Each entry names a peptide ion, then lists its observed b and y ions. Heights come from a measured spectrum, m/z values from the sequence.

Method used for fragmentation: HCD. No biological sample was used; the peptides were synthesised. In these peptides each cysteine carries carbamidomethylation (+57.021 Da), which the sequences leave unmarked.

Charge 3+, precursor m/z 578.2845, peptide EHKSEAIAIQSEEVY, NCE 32
<pre>
- (182.0812 | 100) = y1
- (866.4366 | 17) = b8
- (726.8519 | 16) = b13^2
- (281.1496 | 16) = y2
- (979.5208 | 15) = b9
- (795.3995 | 14) = b7
- (490.2640 | 13) = b9^2
- (433.7220 | 12) = b8^2
- (554.2933 | 12) = b10^2
- (662.3306 | 11) = b12^2
- (267.1088 | 8) = b2
- (597.8093 | 8) = b11^2
- (682.3155 | 6) = b6
- (1107.5793 | 4) = b10
- (776.3861 | 3) = b14^2
- (395.2037 | 3) = b3
- (611.2784 | 3) = b5
- (398.2034 | 2) = b7^2
- (1194.6113 | 2) = b11
</pre>

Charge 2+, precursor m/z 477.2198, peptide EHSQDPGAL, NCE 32
<pre>
- (132.1019 | 100) = y1
- (597.2263 | 75) = b5
- (751.3005 | 74) = b7
- (267.1088 | 41) = b2
- (203.1390 | 27) = y2
- (822.3376 | 22) = b8
- (357.2133 | 18) = y4
- (376.1539 | 18) = b7^2
- (354.1408 | 17) = b3
- (482.1994 | 11) = b4
- (347.6432 | 10) = b6^2
</pre>

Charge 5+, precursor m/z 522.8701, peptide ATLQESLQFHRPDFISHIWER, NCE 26
<pre>
- (578.2933 | 100) = b10^2
- (733.0361 | 58) = y17^3
- (173.0921 | 39) = b2
- (580.6304 | 30) = y13^3
- (690.0219 | 28) = y16^3
- (490.2408 | 24) = y3
- (623.3165 | 23) = y14^3
- (601.8013 | 20) = y9^2
- (775.7223 | 15) = y18^3
- (531.6075 | 14) = y12^3
- (603.3250 | 13) = y4
- (302.1661 | 12) = y4^2
- (661.0112 | 9) = y15^3
- (544.2878 | 7) = y8^2
- (624.3197 | 5) = b16^3
- (650.3276 | 5) = y10^2
- (370.6956 | 5) = y5^2
- (769.7272 | 4) = b19^3
- (175.1190 | 4) = y1
- (728.3782 | 4) = y11^2
- (485.9212 | 4) = y11^3
- (414.2116 | 3) = y6^2
- (827.4158 | 3) = y6
- (304.1616 | 3) = y2
- (796.9077 | 3) = y12^2
- (870.4419 | 2) = y13^2
- (630.3093 | 2) = b6
- (935.9760 | 2) = b16^2
- (740.3839 | 2) = y5
- (670.0060 | 1) = b17^3
- (543.2773 | 1) = b5
- (871.4520 | 1) = b8
- (934.4712 | 1) = y14^2
- (813.4170 | 1) = y19^3
- (286.1761 | 1) = b3
- (1034.5292 | 1) = y16^2
- (363.1943 | 1) = y8^3
- (433.8875 | 1) = y10^3
</pre>

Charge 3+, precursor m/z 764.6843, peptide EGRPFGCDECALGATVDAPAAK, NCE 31
<pre>
- (900.4785 | 100) = y10
- (386.2398 | 59) = y4
- (772.4199 | 43) = y8
- (572.3038 | 39) = y6
- (640.2452 | 35) = b11^2
- (457.2769 | 28) = y5
- (671.3723 | 26) = y7
- (1279.4830 | 24) = b11
- (843.4570 | 22) = y9
- (1048.4153 | 19) = b9
- (604.7266 | 18) = b10^2
- (1013.5626 | 17) = y11
- (919.3727 | 13) = b8
- (524.7113 | 12) = b9^2
- (343.1725 | 11) = b3
- (587.2936 | 11) = b5
- (725.2979 | 11) = b13^2
- (696.7872 | 10) = b12^2
- (1084.5997 | 7) = y12
- (804.3458 | 6) = b7
- (147.1128 | 6) = y1
- (1208.4459 | 5) = b10
- (218.1499 | 5) = y2
- (644.3151 | 4) = b6
- (1392.5671 | 4) = b12
- (460.1900 | 4) = b8^2
- (187.0713 | 4) = b2
- (386.7136 | 3) = y8^2
- (440.2252 | 3) = b4
- (289.1870 | 2) = y3
</pre>

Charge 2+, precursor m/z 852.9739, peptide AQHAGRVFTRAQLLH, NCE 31
<pre>
- (775.4391 | 100) = b14^2
- (156.0768 | 97) = y1
- (269.1608 | 29) = y2
- (718.8971 | 23) = b13^2
- (337.1619 | 21) = b3
- (753.4260 | 18) = y13^2
- (598.3258 | 17) = b11^2
- (1084.6262 | 12) = y9
- (408.1990 | 11) = b4
- (985.5578 | 11) = y8
- (562.8073 | 10) = b10^2
- (621.3216 | 9) = b6
- (662.3551 | 9) = b12^2
- (1124.6072 | 7) = b10
- (382.2449 | 7) = y3
- (581.3406 | 6) = y5
</pre>

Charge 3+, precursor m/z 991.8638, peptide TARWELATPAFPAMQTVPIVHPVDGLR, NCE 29
<pre>
- (1102.6367 | 100) = y10
- (1244.6422 | 40) = b11
- (656.3726 | 27) = y6
- (929.4839 | 27) = b8
- (551.8220 | 26) = y10^2
- (345.2245 | 26) = y3
- (793.4315 | 15) = y7
- (1097.5739 | 15) = b10
- (828.4363 | 12) = b7
- (175.1190 | 9) = y1
- (1302.7528 | 9) = y12
- (671.3511 | 8) = b12^2
- (1201.7052 | 8) = y11
- (892.4999 | 7) = y8
- (397.2194 | 6) = y7^2
- (1430.8114 | 6) = y13
- (1412.7321 | 5) = b13
- (1543.7726 | 5) = b14
- (706.8697 | 5) = b13^2
- (549.2905 | 5) = b10^2
- (865.4745 | 5) = y16^2
- (622.8248 | 4) = b11^2
- (601.3562 | 4) = y11^2
- (757.3992 | 4) = b6
- (644.3151 | 3) = b5
- (1005.5840 | 3) = y9
- (460.2514 | 3) = y4
- (1729.9418 | 3) = y16
- (329.1932 | 2) = b3
- (513.7720 | 2) = b9^2
- (781.4296 | 2) = y14^2
- (1871.9473 | 2) = b17
- (1561.8519 | 2) = y14
</pre>

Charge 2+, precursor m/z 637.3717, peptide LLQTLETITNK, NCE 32
<pre>
- (919.5095 | 100) = y8
- (362.2034 | 74) = y3
- (705.3777 | 65) = y6
- (576.3351 | 58) = y5
- (1047.5681 | 56) = y9
- (818.4618 | 52) = y7
- (227.1754 | 50) = b2
- (261.1557 | 30) = y2
- (475.2875 | 27) = y4
- (355.2340 | 23) = b3
- (147.1128 | 19) = y1
- (456.2816 | 13) = b4
- (1160.6521 | 9) = y10
- (409.7346 | 3) = y7^2
- (524.2877 | 2) = y9^2
</pre>

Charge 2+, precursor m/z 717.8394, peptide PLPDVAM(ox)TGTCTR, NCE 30
<pre>
- (612.7710 | 100) = y11^2
- (1224.5348 | 26) = y11
- (913.3866 | 16) = y8
- (211.1441 | 13) = b2
- (695.3141 | 10) = y6
- (842.3495 | 9) = y7
- (669.3130 | 8) = y12^2
- (594.2664 | 8) = y5
- (1012.4550 | 7) = y9
- (1127.4819 | 5) = y10
- (423.2238 | 2) = b4
- (436.1973 | 2) = y3
- (522.2922 | 2) = b5
- (537.2449 | 2) = y4
- (175.1190 | 1) = y1
- (506.7311 | 1) = y9^2
- (593.3293 | 1) = b6
- (1337.6188 | 1) = y12
- (276.1666 | 1) = y2
- (740.3647 | 1) = b7
- (421.6784 | 1) = y7^2
</pre>

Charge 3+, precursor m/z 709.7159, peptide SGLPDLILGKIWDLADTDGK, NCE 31
<pre>
- (935.5015 | 100) = y17^2
- (1020.4633 | 47) = y9
- (716.3776 | 43) = y13^2
- (834.3840 | 41) = y8
- (719.3570 | 35) = y7
- (772.9196 | 35) = y14^2
- (606.2729 | 33) = y6
- (204.1343 | 28) = y2
- (886.9751 | 27) = y16^2
- (420.2089 | 27) = y4
- (258.1448 | 26) = b3
- (829.4616 | 24) = y15^2
- (1133.5474 | 23) = y10
- (535.2358 | 22) = y5
- (1318.6637 | 21) = y12
- (659.8355 | 19) = y12^2
- (147.1128 | 9) = y1
- (631.3248 | 7) = y11^2
- (696.3926 | 6) = b7
- (145.0608 | 3) = b2
</pre>

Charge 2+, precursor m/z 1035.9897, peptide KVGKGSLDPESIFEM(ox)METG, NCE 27
<pre>
- (785.4516 | 100) = b8
- (947.9499 | 55) = b17^2
- (817.9084 | 43) = b15^2
- (998.4738 | 38) = b18^2
- (883.4286 | 28) = b16^2
- (1286.5280 | 23) = y11
- (1211.6631 | 20) = b12
- (744.3907 | 17) = b14^2
- (584.2054 | 12) = y5
- (1011.5469 | 11) = b10
- (670.4246 | 10) = b7
- (1358.7314 | 10) = b13
- (860.3165 | 9) = y7
- (413.2871 | 8) = b4
- (177.0870 | 6) = y2
</pre>

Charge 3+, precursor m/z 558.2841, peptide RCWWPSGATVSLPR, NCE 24
<pre>
- (472.2878 | 100) = y4
- (689.2977 | 95) = b4
- (571.3562 | 46) = y5
- (492.7773 | 43) = y10^2
- (672.4039 | 36) = y6
- (800.4625 | 22) = y8
- (887.4945 | 19) = y9
- (984.5472 | 19) = y10
- (345.1525 | 19) = b4^2
- (1001.4410 | 18) = b8
- (503.2184 | 15) = b3
- (930.4039 | 15) = b7
- (385.2558 | 13) = y3
- (501.2242 | 13) = b8^2
- (272.1717 | 12) = y2
- (551.7480 | 12) = b9^2
- (873.3824 | 11) = b6
- (1102.4888 | 8) = b9
- (743.4410 | 5) = y7
- (336.7056 | 4) = y6^2
- (437.1949 | 3) = b6^2
- (175.1190 | 3) = y1
</pre>

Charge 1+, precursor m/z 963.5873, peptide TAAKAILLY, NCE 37
<pre>
- (443.2613 | 100) = b5
- (173.0921 | 50) = b2
- (556.3453 | 37) = b6
- (372.2242 | 32) = b4
- (244.1292 | 21) = b3
- (669.4294 | 13) = b7
- (182.0812 | 4) = y1
</pre>